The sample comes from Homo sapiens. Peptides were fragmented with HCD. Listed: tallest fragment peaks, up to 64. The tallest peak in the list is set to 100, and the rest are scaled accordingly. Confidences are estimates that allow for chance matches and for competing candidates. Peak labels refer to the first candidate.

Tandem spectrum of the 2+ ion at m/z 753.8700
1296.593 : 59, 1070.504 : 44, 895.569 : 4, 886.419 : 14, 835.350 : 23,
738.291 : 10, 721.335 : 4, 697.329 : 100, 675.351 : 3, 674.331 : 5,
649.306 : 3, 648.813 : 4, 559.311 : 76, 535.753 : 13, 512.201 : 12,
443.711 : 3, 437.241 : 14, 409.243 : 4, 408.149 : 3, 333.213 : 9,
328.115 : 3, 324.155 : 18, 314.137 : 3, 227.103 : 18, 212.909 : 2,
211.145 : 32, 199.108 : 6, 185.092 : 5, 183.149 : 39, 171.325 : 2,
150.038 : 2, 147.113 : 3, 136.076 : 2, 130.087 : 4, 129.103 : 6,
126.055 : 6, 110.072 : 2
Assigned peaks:
129.103  y1-H2O
130.087  y1-NH3
147.113  y1
183.149  a2
185.092  internal-PS
199.108  internal-PE-CO
211.145  b2
227.103  internal-PE
314.137  internal-EPS
324.155  internal-PPE
328.115  internal-PDD
333.213  y3
409.243  a4
437.241  b4
443.711  y8++
512.201  internal-PSPDD
535.753  y10++
559.311  y5
674.331  y6
697.329  y13++
886.419  y8
1070.504  y10
1296.593  y12
First choice: LPPEPSPDDPESVK
Assignment confidence: 0.99
Precursor mass error: +0.3 ppm; Intensity explained: 87%; Precursor neutral mass: 1505.725 Da